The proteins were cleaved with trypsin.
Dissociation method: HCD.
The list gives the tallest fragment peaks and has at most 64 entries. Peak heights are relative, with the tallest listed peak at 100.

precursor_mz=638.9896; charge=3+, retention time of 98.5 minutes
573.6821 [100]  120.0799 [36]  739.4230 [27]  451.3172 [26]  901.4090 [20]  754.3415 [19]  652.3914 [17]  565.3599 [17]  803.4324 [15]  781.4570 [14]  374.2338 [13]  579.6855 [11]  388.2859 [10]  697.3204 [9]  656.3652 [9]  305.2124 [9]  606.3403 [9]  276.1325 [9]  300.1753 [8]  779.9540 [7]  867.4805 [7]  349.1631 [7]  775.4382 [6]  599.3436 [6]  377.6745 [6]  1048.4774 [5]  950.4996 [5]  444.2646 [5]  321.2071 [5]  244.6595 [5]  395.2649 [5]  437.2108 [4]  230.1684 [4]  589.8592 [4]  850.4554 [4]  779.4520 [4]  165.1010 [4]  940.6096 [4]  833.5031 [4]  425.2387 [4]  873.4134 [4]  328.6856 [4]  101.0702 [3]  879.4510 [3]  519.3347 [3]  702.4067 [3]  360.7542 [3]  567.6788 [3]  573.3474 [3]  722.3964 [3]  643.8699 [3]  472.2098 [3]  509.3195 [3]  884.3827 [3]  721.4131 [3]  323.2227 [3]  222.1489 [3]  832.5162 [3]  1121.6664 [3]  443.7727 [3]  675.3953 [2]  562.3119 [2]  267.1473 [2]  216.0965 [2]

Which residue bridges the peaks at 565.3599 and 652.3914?
The match is serine (S): gap 87.0315, residue mass 87.0320.

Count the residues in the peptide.
It has 11 residues.

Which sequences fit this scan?
[TMTpro]-S[Phospho]PQGFFQSSNK[TMTpro] - secure

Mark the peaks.
120.0799: Imm-F
739.4230: y4+
451.3172: y1+
901.4090: b5+
754.3415: b4+
652.3914: y3+
565.3599: y2+
803.4324: b5-H3PO4+
697.3204: b3+
656.3652: b4-H3PO4+
305.2124: tag ion
276.1325: int(FQ)
867.4805: y5+
599.3436: b3-H3PO4+
1048.4774: b6+
950.4996: b6-H3PO4+
850.4554: y5-NH3+
425.2387: y5-H2O++
873.4134: a5+
101.0702: Imm-Q
722.3964: y4-NH3+
472.2098: b1+
884.3827: b5-NH3+
721.4131: y4-H2O+
216.0965: int(QS)

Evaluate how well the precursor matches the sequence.
Theoretical m/z 638.9917; mass error -3.3 ppm.

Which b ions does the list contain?
b1, b3, b4, b5 and b6.